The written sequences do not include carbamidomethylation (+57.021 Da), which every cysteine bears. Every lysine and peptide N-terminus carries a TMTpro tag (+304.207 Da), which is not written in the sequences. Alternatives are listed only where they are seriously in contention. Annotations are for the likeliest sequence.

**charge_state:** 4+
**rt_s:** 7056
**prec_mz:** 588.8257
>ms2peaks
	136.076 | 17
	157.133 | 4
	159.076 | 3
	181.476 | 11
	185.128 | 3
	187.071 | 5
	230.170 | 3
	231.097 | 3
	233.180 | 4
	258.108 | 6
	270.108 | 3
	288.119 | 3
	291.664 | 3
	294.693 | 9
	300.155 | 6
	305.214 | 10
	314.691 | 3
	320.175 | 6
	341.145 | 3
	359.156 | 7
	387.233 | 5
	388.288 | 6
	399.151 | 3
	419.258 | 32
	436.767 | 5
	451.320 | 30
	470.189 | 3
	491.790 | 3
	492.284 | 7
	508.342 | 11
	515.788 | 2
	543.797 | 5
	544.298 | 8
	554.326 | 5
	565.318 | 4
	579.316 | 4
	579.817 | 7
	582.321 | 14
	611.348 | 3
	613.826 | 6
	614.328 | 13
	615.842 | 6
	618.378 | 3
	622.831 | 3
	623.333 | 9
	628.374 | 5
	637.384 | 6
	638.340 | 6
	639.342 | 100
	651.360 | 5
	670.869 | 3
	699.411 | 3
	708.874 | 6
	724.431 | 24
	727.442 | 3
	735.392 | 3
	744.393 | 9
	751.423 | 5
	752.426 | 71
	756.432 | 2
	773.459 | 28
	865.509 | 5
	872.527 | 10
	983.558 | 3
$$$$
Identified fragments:
| m/z | ion |
|---|---|
| 136.076 | immonium Y |
| 157.133 | internal LA-CO |
| 159.076 | internal AD-CO |
| 185.128 | internal LA |
| 187.071 | internal AD |
| 231.097 | internal TE |
| 258.108 | internal EQ |
| 270.108 | internal DAT-H2O |
| 288.119 | internal DAT |
| 294.693 | y2++ |
| 300.155 | internal LAD |
| 305.214 | whole tag |
| 341.145 | internal TEQ-H2O |
| 359.156 | internal TEQ |
| 387.233 | y4++ |
| 419.258 | b1 |
| 436.767 | y5++ |
| 451.320 | y1 |
| 492.284 | y6-NH3++ |
| 554.326 | a2 |
| 565.318 | y7++ |
| 582.321 | b2 |
| 611.348 | a3 |
| 615.842 | y8++ |
| 639.342 | b3 |
| 651.360 | y9++ |
| 699.411 | y3-NH3 |
| 708.874 | y10++ |
| 724.431 | a4 |
| 744.393 | y11++ |
| 752.426 | b4 |
| 756.432 | y4-NH3 |
| 773.459 | y4 |
| 865.509 | b5 |
| 872.527 | y5 |
| 983.558 | y6-NH3 |
Rank 1: NYGILADATEQVGQHK
How sure: confident, 99%
Other candidates: none close
Formula: C91[13C]14H168N24[15N]4O32 | Precursor error: +0.3 ppm | Neutral mass: 2351.274 Da | Order not shown by the fragments: E10-Q11, G13-Q14

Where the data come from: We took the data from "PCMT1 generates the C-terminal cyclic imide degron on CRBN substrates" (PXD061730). Organisms in this study: Homo sapiens and Mus musculus. Urea lysis, reduction and alkylation, methanol-chloroform precipitation, Lys-C/trypsin digestion, TMTpro 16-plex labelling, high-pH reverse-phase fractionation into 20 pooled fractions, LC-MS/MS on an Orbitrap Eclipse. Recorded for this sample: run type: fraction series; material: hippocampus; tmt channels: wild type and Crbn knockout mice (4 each); fraction: 10. Proteins were cut into peptides with trypsin. Measured on Orbitrap Eclipse (HCD).